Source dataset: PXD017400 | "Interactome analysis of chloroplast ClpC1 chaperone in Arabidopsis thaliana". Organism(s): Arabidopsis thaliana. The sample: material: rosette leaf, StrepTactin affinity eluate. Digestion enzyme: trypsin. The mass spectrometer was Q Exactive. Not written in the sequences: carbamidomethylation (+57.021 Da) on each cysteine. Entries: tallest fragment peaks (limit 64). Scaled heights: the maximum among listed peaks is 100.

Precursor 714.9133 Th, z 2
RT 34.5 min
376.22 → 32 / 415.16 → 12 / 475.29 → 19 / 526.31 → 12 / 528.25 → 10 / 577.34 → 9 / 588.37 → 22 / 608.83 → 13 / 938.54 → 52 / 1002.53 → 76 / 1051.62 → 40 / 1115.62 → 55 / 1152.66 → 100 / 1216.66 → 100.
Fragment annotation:
- 376.22: y4
- 475.29: y5
- 588.37: y6
- 1002.53: y10
- 1115.62: y11
- 1216.66: y12
- 608.83: y12++
- 938.54: y10-CH4SO
- 1051.62: y11-CH4SO
- 1152.66: y12-CH4SO
Proposed peptide: VITLD[Dehydrated]M[Oxidation]GLLVAGTK (confidence 0.40)
Observed mass: 1427.812 Da